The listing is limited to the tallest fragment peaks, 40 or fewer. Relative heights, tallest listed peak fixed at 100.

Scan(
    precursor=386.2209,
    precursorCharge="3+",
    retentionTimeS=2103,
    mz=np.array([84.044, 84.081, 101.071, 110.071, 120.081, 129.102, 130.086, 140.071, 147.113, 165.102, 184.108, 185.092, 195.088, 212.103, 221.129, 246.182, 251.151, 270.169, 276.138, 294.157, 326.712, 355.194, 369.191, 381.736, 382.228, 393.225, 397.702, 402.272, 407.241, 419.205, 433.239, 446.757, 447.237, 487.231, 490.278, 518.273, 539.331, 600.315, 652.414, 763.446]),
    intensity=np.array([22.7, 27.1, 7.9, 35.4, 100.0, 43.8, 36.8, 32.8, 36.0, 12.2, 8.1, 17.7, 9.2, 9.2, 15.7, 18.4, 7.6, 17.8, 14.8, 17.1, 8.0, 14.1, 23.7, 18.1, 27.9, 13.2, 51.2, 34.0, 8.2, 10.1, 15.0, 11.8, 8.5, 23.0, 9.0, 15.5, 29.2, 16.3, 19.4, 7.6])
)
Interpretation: QTFQLHGVVK (confidence 99%)
Formula: C53H85N15O14
Theoretical neutral mass: 1155.6400 Da
Intensity explained: 77%
Bonds covered: 5 of 9
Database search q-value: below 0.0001
Precursor neutral mass: 1155.641 Da
Marked peaks: imm. F at 120.081 | b(7)-H2O 2+ at 397.702 | y(1)-H2O at 129.102 | y(1)-NH3 at 130.086 | y(1) at 147.113 | imm. H at 110.071 | y(4) at 402.272 | y(5) at 539.331 | y(7)-NH3 2+ at 382.228 | imm. K-NH3 at 84.081 | b(6)-H2O 2+ at 369.191 | b(4)-H2O at 487.231 | imm. Q-NH3 at 84.044 | y(6) at 652.414 | y(2) at 246.182 | y(5) 2+ at 270.169 | internal HGV at 294.157 | b(5)-H2O at 600.315 | internal HGVV at 393.225 | internal HG at 195.088 | b(2)-H2O at 212.103 | b(8)-H2O 2+ at 447.237 | internal LHGV at 407.241 | y(6) 2+ at 326.712 | a(1) at 101.071 | internal LH at 251.151 | y(7)-NH3 at 763.446

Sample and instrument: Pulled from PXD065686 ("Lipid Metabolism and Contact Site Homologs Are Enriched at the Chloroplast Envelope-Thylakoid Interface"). The sample was taken from Lathyrus oleraceus. The sample: material: chloroplast membrane fraction; extract: sucrose gradient membrane fraction, in-gel tryptic digest. Protease used: trypsin. Which instrument? Orbitrap Eclipse.